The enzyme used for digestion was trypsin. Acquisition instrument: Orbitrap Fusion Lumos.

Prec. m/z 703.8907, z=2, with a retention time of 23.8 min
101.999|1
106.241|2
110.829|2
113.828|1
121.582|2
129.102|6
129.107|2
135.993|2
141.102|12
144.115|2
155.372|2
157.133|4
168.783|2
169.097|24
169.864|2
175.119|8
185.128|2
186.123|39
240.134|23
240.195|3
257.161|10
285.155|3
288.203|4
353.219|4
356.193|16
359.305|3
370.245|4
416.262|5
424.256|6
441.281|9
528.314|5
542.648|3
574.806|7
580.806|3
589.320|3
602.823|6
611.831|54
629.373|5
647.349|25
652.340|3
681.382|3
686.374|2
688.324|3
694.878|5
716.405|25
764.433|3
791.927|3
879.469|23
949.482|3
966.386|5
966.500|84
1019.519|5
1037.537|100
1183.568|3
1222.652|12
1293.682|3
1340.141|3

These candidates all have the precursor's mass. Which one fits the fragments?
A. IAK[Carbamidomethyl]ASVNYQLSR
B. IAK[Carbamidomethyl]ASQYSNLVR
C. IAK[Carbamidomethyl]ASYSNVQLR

IAK[Carbamidomethyl]ASYSNVQLR, choice C.

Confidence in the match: 90%
Fragment annotation:
175.119  y1
288.203  y2
416.262  y3
629.373  y5
716.405  y6
879.469  y7
966.500  y8
1037.537  y9
1222.652  y10
611.831  y10++
1293.682  y11
647.349  y11++
185.128  b2
370.245  b3
441.281  b4
528.314  b5
1019.519  y9-H2O
602.823  y10-H2O++
353.219  b3-NH3
424.256  b4-NH3
157.133  a2
257.161  internal AK[Carbamidomethyl]